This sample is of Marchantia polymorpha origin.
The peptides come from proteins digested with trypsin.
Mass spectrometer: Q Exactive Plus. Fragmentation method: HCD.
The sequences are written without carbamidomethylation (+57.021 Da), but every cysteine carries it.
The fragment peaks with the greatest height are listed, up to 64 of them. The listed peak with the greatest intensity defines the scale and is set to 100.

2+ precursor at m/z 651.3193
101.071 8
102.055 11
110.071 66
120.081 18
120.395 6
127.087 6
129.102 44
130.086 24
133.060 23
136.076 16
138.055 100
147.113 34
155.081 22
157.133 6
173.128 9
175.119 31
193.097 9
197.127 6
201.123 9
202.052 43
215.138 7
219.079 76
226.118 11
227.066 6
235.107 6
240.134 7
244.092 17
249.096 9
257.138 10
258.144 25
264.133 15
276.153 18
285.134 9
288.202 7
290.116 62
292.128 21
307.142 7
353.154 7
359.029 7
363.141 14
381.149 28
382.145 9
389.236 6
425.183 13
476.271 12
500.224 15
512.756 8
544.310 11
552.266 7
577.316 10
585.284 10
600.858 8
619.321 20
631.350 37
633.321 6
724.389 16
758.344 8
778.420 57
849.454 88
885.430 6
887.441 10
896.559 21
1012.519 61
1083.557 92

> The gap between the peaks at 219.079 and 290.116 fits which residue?
The separation is 71.037, consistent with alanine (A) at residue mass 71.037.

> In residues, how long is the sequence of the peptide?
11 residues.

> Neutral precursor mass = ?
Computed: 1300.624 Da. Method: (m/z − 1.00728) × 2.

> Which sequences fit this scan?
AM[Oxidation]AYAFSQQLR
Confidence: firm, 99%

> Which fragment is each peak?
y1 +R = 175.119, y2 +L = 288.202, y5 +SQQ = 631.350, y6 +F = 778.420, y7 +A = 849.454, y8 +Y = 1012.519, y9 +A = 1083.557, b2 +AM[Oxidation] = 219.079, b3 +A = 290.116, b2-64 = 155.081, b3-64 = 226.118, precursor-64^2 = 619.321, int. AY = 235.107, int. M[Oxidation]AY = 382.145, Q immonium = 101.071, F immonium = 120.081, Y immonium = 136.076